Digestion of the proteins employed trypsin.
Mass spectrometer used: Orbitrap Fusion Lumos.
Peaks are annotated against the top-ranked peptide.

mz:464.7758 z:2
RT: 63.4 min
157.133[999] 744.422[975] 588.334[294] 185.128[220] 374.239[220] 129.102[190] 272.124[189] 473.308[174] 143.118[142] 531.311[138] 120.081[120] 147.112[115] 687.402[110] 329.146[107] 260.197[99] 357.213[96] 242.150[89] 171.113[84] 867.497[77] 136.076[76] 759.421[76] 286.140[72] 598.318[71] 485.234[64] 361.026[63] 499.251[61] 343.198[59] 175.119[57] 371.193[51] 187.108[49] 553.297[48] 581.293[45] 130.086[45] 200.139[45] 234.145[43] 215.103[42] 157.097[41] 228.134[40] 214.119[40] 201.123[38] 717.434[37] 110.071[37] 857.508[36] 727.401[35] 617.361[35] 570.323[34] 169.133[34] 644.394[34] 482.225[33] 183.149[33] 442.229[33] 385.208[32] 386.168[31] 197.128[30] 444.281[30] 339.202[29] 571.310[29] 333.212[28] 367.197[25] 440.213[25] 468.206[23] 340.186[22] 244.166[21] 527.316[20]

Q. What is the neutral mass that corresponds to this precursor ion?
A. 927.537 Da, found by subtracting 1.00728 from the m/z and multiplying the difference by 2.

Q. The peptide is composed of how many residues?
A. It contains 9 residues.

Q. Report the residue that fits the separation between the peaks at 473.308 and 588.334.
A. The residue matching the gap of 115.026 is aspartate (D), residue mass 115.027.

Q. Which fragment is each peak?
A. y1 +K 147.112, y2 +L 260.197, y3 +N 374.239, y4 +V 473.308, y5 +D 588.334, y6 +V 687.402, y7 +G 744.422, y8 +L 857.508, b2 +AL 185.128, b3 +G 242.150, y1-H2O 129.102, y1-NH3 130.086, y3-NH3 357.213, y5-H2O 570.323, y5-NH3 571.310, y7-NH3 727.401, a2 157.133, int(LG-CO) 143.118, int(GV) 157.097, int(LG) 171.113, int(VD-CO) 187.108, int(NL-CO) 200.139, int(VN) 214.119, int(VD) 215.103, int(NL) 228.134, int(GVD) 272.124, int(DVN) 329.146, int(GVDV) 371.193, int(LGVD) 385.208, int(DVNL) 442.229

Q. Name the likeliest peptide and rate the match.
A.
- ALGVDVNLK (confidence 99%)

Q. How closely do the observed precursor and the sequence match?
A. The mass error is -2.0 ppm, as the calculated m/z is 464.7767.

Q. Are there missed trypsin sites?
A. No.